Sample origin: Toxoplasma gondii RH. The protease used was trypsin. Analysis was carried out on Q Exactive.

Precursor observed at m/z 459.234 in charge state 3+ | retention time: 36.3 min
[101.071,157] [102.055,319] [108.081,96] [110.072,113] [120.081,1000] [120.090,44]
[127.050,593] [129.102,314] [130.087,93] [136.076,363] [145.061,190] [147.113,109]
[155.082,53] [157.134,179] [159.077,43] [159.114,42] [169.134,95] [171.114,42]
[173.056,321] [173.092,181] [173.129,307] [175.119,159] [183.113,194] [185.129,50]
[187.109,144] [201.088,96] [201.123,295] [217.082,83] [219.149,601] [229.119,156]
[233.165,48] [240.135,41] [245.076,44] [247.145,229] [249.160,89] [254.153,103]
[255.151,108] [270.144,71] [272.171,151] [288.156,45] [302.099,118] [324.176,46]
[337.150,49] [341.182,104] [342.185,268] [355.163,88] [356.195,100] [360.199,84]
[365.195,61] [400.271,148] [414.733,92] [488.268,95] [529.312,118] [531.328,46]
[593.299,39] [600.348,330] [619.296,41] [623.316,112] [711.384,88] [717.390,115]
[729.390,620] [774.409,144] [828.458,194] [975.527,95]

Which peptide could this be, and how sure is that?
GDEVFVEAEKPR 99%

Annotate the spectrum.
175.119 = y1 | 272.171 = y2 | 400.271 = y3 | 529.312 = y4 | 600.348 = y5 | 729.390 = y6 | 365.195 = y6²⁺ | 828.458 = y7 | 414.733 = y7²⁺ | 975.527 = y8 | 488.268 = y8²⁺ | 173.056 = b2 | 302.099 = b3 | 711.384 = y6-H2O | 356.195 = y6-H2O²⁺ | 145.061 = a2 | 102.055 = immonium E | 120.081 = immonium F

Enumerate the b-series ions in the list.
b2 and b3.

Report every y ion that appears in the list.
y1, y2, y3, y4, y5, y6, y7 and y8.